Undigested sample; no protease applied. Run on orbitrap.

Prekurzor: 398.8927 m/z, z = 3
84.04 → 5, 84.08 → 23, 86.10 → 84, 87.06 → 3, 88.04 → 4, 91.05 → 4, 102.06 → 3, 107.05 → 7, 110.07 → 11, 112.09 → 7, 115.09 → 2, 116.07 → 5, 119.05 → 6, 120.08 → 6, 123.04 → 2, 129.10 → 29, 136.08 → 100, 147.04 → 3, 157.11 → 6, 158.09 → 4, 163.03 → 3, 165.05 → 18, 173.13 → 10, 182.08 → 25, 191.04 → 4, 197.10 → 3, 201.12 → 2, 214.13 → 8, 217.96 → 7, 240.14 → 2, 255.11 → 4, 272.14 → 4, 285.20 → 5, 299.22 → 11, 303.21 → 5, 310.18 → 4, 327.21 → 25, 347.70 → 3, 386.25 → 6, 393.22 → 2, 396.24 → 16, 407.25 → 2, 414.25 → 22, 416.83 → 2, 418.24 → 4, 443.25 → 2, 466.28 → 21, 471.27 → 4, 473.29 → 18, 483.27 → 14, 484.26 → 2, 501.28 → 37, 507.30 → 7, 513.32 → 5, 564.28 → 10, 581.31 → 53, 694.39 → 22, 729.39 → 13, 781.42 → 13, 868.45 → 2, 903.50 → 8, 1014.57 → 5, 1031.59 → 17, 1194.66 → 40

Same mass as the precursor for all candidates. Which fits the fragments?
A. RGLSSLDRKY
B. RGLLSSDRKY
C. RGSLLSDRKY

It is A, RGLSSLDRKY. Matching b and y ions: 15 for A, 10 for B and 10 for C.

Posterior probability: 0.99
Identified fragments:
84.08 imm. K-17
86.10 imm. L/I
88.04 imm. D
112.09 imm. R-17
136.08 imm. Y
173.13 int LS-28
182.08 y1
197.10 b2-17
201.12 int LS
214.13 b2
272.14 int DR
285.20 int RK
299.22 a3
310.18 y2
327.21 b3
347.70 y5(2+)
386.25 a4
393.22 precursor-17(3+)
396.24 b4-18
414.25 b4
443.25 b8(2+)
466.28 y3
473.29 a5
483.27 b5-18
484.26 b5-17
501.28 b5
507.30 b9(2+)
513.32 int LDRK
564.28 y4-17
581.31 y4
694.39 y5
729.39 b7
781.42 y6
868.45 y7
1194.66 precursor